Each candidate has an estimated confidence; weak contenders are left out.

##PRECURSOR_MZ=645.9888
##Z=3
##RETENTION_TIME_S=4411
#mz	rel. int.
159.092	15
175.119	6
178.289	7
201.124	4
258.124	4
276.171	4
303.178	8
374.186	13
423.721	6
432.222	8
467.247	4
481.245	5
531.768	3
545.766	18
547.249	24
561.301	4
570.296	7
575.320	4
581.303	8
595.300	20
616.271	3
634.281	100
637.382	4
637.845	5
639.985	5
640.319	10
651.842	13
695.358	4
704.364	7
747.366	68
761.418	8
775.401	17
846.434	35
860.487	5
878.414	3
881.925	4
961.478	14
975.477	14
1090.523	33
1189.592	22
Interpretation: FKEVAEAWEVLSDEQR (0.99)
PTMs: none | Precursor error: +3.7 ppm | Bonds covered: 12 of 15 | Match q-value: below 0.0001 | Protein: Curved DNA-binding protein (cbpA, Q7AFV7) | Organism: Escherichia coli | Measured neutral mass: 1934.945 Da | Order not fixed by the main ion series: F1-K2, E3-A5
Fragment annotation: 175.12 = y1, 303.18 = y2, 432.22 = y3, 547.25 = y4, 634.28 = y5, 747.37 = y6, 374.19 = y6++, 846.43 = y7, 423.72 = y7++, 975.48 = y8, 276.17 = b2, 575.32 = b5, 704.36 = b6, 775.40 = b7, 961.48 = b8, 481.25 = b8++, 1090.52 = b9, 545.77 = b9++, 1189.59 = b10, 595.30 = b10++, 651.84 = b11++, 695.36 = b12++, 616.27 = y5-H2O, 639.99 = p-H2O+++, 640.32 = p-NH3+++, 201.12 = int LS, 258.12 = int AW, 159.09 = imm(W)

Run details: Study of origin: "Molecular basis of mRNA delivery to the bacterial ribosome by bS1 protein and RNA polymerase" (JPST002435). The sample was taken from Escherichia coli. Sample details: fraction: peptide SEC fraction 10. Cleavage enzyme: trypsin. The instrument was Orbitrap Fusion Lumos, and the fragmentation method was HCD.